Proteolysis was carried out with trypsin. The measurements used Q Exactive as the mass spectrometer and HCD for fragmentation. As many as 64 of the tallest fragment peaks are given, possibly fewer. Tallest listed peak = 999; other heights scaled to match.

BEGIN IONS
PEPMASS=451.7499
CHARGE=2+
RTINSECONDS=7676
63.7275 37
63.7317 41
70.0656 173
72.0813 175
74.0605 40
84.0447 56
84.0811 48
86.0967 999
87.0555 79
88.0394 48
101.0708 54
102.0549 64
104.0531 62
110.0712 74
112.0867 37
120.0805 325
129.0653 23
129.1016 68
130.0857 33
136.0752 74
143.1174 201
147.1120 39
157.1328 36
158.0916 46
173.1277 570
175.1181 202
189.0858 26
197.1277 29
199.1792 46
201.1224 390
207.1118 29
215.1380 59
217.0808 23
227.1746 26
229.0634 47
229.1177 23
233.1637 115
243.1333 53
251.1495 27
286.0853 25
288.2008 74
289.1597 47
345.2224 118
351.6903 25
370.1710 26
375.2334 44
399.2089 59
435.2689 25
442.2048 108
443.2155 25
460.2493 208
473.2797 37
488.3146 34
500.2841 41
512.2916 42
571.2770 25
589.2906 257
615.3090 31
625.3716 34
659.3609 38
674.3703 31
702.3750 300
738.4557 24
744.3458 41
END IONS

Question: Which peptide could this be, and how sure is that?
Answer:
  SLLEN[Deamidated]GLR, probability 99%

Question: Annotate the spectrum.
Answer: y1+ +R = 175.1181 | y2+ +L = 288.2008 | y3+ +G = 345.2224 | y4+ +N[Deamidated] = 460.2493 | y5+ +E = 589.2906 | y6+ +L = 702.3750 | y6++ = 351.6903 | b2+ +SL = 201.1224 | y1-NH3+ = 158.0916 | y5-H2O+ = 571.2770 | a2+ = 173.1277 | int(LL-CO) = 199.1792 | int(LE-CO) = 215.1380 | int(LL) = 227.1746 | int(LE) = 243.1333 | imm. E-H2O = 84.0447 | imm. L/I = 86.0967 | imm. E = 102.0549 | imm. R-NH3 = 112.0867

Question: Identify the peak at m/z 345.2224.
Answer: m/z 345.2224: y3+, the last 3 residues (GLR), charge 1+.

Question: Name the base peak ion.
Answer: The ion observed at m/z 86.0967 is imm. L/I. It represents the immonium ion of leucine or isoleucine.